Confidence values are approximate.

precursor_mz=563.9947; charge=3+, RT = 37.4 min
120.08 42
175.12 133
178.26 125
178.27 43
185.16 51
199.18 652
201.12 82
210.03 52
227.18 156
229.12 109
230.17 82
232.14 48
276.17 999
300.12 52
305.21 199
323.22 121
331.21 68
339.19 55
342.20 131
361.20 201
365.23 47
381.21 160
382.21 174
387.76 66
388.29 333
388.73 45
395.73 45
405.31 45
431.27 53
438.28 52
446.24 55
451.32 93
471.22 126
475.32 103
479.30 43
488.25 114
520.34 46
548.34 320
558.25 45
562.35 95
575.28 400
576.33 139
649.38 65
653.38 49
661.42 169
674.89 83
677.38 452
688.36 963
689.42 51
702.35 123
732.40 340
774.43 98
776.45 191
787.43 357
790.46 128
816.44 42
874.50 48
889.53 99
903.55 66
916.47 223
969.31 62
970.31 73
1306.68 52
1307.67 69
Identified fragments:
175.12: y1
199.18: a2
201.12: internal IS
227.18: b2
229.12: internal ID
276.17: y2
300.12: internal SPD
305.21: intact tag
342.20: b3
387.76: b4^2
471.22: y4-NH3
488.25: y4
520.34: internal DK[TMTpro]-CO
548.34: internal DK[TMTpro]
558.25: y5-NH3
562.35: internal K[TMTpro]E
575.28: y5
661.42: internal IDK[TMTpro]
674.89: y9^2
677.38: internal DK[TMTpro]E
688.36: y6
732.40: y10^2
776.45: internal DK[TMTpro]EV
787.43: y7
790.46: internal IDK[TMTpro]E
903.55: b5
916.47: y8
Best candidate: LIDK[TMTpro]EVISPDTR (99%)
Mods: a TMTpro tag on K4; Elemental formula: C68[13C]7H129N17[15N]2O24; Intensity explained: 68%; Bond coverage: 9 of 11; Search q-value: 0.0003; Order taken from the database: P9-D10

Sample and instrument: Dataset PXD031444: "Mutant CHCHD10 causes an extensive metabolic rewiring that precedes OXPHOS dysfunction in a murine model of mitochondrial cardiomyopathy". Species of origin: Mus musculus. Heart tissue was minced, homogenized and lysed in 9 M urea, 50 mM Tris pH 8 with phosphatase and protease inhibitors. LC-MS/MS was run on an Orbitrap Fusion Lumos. Proteolytic enzyme: trypsin. The spectra come from Orbitrap Fusion Lumos, and fragmentation was by HCD.